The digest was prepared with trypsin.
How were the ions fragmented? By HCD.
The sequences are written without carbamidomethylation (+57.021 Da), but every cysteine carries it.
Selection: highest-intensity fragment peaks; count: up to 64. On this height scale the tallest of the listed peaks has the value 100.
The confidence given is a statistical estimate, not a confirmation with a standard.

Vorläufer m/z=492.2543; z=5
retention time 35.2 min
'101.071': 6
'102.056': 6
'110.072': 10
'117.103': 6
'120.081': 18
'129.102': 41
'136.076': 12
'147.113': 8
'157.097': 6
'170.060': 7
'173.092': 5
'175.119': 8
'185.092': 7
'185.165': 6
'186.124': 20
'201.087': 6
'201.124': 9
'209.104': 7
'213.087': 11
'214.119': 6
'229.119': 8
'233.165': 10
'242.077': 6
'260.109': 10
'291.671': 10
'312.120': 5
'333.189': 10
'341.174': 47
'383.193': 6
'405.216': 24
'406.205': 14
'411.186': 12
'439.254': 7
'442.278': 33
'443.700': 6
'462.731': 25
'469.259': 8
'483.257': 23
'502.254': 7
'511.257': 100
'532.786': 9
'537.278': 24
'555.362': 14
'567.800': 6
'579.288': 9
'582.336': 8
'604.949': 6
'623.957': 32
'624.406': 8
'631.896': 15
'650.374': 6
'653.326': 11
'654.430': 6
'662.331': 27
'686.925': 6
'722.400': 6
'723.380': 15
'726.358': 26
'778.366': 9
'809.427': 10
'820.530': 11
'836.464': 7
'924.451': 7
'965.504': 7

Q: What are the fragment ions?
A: 175.119 y1 +R | 333.189 y3 +AS | 537.278 y5 +GF | 722.400 y7 +GK | 809.427 y8 +S | 405.216 y8^2+ | 924.451 y9 +D | 462.731 y9^2+ | 511.257 y10^2+ +P | 341.174 y10^3+ | 567.800 y11^2+ +L | 209.104 b2 +HA | 836.464 b8 | 965.504 b9 +E | 483.257 b9^2+ | 532.786 b10^2+ +V | 662.331 b13^2+ +GSD | 579.288 b17^3+ | 502.254 y10-18^2+ | 653.326 b13-18^2+ | 129.102 int. VG-28 | 157.097 int. VG | 185.092 int. PD-28 | 186.124 int. GK | 201.124 int. VE-28 | 213.087 int. PD | 229.119 int. VE | 102.056 immonium E | 110.072 immonium H | 120.081 immonium F

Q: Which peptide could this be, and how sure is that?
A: HAGKETIVEVGSDLPDSGKGFASR
Chance of being right: 0.98

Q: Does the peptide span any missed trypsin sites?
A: Count: 2. Location: after K4 and K19.

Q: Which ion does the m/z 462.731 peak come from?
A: m/z 462.731 = y9^2+; the last 9 residues (DSGKGFASR), charge 2+.